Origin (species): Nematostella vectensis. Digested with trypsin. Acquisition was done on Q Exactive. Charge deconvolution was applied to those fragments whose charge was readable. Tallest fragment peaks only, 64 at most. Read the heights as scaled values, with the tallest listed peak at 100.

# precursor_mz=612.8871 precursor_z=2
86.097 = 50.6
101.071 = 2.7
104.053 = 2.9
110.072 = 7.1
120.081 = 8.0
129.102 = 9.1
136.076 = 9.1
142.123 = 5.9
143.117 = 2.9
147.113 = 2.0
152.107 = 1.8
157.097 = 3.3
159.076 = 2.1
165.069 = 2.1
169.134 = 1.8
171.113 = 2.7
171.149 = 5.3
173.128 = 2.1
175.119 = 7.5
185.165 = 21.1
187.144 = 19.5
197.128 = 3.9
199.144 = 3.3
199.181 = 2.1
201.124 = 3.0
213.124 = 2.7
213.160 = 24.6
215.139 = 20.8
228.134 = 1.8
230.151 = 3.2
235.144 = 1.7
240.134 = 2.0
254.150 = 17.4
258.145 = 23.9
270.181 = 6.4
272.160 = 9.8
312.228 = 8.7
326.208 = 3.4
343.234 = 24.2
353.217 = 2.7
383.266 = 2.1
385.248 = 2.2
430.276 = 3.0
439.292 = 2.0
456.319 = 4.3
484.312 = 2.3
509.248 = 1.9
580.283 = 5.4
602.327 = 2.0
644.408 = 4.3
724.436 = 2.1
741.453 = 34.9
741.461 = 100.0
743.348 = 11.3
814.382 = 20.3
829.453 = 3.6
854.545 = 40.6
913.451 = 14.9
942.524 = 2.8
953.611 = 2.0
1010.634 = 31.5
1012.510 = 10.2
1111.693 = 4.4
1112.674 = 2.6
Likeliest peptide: ITGVLPTLAALR
Probability: 99%
Modified residues: none
Theoretical neutral mass: 1223.7602 Da
Cleavages seen: 7 of 11
Protein: Vitellogenin (NEMVEDRAFT_v1g205229, A7S177)
Ion assignments: y7 741.461, Imm-L/I 86.097, y8 854.545, y10 1010.634, int. VL 213.160, int. TGV 258.145, int. VL-CO 185.165, b2 215.139, a2 187.144, b3-H2O 254.150, b3 272.160, int. GV-CO 129.102, y1 175.119, int. GVL 270.181, y6 644.408, a5 456.319, b2-H2O 197.128, int. GV 157.097, y4 430.276, b4-H2O 353.217, b5 484.312, int. TG 159.076, y7-NH3 724.436, y9 953.611, int. TGV-H2O 240.134